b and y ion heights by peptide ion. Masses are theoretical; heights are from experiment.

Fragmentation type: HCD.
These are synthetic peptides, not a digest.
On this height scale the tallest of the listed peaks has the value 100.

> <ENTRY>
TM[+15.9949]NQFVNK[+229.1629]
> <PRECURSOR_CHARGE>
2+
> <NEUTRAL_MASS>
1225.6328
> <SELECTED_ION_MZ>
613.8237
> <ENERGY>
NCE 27
mz	INTENSITY	label
249.090	39	b2
363.133	11	b3
376.276	31	y1
489.782	11	y6^2
490.319	100	y2
491.192	29	b4
589.387	81	y3
638.260	15	b5
736.456	68	y4
737.329	9	b6
864.514	13	y5
978.557	41	y6

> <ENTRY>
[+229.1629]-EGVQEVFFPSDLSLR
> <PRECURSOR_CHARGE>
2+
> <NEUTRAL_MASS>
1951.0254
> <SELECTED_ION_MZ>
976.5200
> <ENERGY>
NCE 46
mz	INTENSITY	label
175.119	76	y1
288.203	10	y2
359.213	59	b1
375.235	11	y3
416.234	77	b2
488.319	90	y4
515.303	56	b3
603.346	6	y5
643.361	58	b4
690.378	2	y6
772.404	100	b5
787.431	14	y7
871.472	37	b6
934.499	6	y8
1018.541	16	b7
1081.568	6	y9
1165.609	2	b8
1180.636	5	y10
1309.679	2	y11
1593.827	1	y14

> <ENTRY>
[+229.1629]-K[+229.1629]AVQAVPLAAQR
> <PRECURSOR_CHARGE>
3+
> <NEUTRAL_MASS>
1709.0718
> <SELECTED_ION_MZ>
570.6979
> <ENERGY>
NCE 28
mz	INTENSITY	label
175.119	21	y1
294.218	8	b1^2
303.178	2	y2
328.198	10	y6^2
329.736	20	b2^2
374.215	4	y3
379.270	29	b3^2
443.300	66	b4^2
445.252	11	y4
478.818	100	b5^2
528.352	82	b6^2
558.336	7	y5
576.879	2	b7^2
587.428	3	b1
633.421	11	b8^2
655.389	89	y6
658.465	3	b2
668.939	9	b9^2
704.458	4	b10^2
754.457	9	y7
757.534	4	b3
768.487	4	b11^2
825.494	16	y8
885.592	5	b4
953.553	20	y9
956.629	11	b5
1052.621	6	y10
1055.698	10	b6
1123.658	7	y11